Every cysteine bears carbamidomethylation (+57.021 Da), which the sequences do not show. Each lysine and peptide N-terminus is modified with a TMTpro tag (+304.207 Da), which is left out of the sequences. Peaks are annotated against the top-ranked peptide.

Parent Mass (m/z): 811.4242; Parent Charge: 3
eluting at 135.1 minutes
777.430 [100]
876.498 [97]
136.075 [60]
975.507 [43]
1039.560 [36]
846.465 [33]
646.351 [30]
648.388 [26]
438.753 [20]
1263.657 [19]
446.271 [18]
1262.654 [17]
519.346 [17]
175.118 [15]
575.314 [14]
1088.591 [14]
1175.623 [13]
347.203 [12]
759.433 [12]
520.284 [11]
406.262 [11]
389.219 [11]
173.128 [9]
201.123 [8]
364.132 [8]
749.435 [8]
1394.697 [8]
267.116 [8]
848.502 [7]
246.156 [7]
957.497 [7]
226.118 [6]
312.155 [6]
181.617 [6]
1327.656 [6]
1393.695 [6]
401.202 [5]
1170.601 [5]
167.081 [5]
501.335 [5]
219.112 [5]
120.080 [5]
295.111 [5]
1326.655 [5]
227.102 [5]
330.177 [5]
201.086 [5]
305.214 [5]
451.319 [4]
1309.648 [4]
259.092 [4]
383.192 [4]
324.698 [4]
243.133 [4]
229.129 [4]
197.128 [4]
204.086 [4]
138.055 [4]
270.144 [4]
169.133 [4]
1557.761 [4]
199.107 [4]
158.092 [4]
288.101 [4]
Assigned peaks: imm(Y) (136.075), y1-NH3 (158.092), internal SI-CO (173.128), y1 (175.118), internal AE (201.086), internal SI (201.123), y2-NH3 (229.129), internal IE (243.133), y2 (246.156), internal EE (259.092), internal YM-CO (267.116), internal YM (295.111), whole tag (305.214), y3-NH3 (330.177), y3 (347.203), internal ESLA (401.202), b1 (406.262), y4 (446.271), b2-H2O (501.335), b2 (519.346), y5 (575.314), y6 (646.351), b3 (648.388), a4 (749.435), y7 (759.433), b4 (777.430), y8 (846.465), a5 (848.502), b5 (876.498), y9-H2O (957.497), y9 (975.507), b6 (1039.560), y10 (1088.591), b7 (1170.601), y11 (1175.623), y12 (1262.654), y12 M+1 (1263.657), b9-H2O (1326.655), b9-H2O M+1 (1327.656), y13 (1393.695), y13 M+1 (1394.697)
Rank 1: TIEEVYMSSIESLAEVTAR 99%
Mods: only the fixed ones
Chemical formula: C99[13C]7H175N23[15N]2O37S
Monoisotopic mass: 2431.2477 Da
Matched intensity: 84%
Species: Homo sapiens
Measured neutral mass: 2431.251 Da
Stretches of unproven order: none

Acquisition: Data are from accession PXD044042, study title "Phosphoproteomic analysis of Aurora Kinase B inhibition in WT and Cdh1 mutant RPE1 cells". The sample was taken from Homo sapiens. Sample conditions: strain: RPE1; material: cells; tmt mix: wild type and Cdh1 mutant, barasertib and untreated. Digestion: trypsin. Mass spectrometer Orbitrap Eclipse, fragmentation HCD.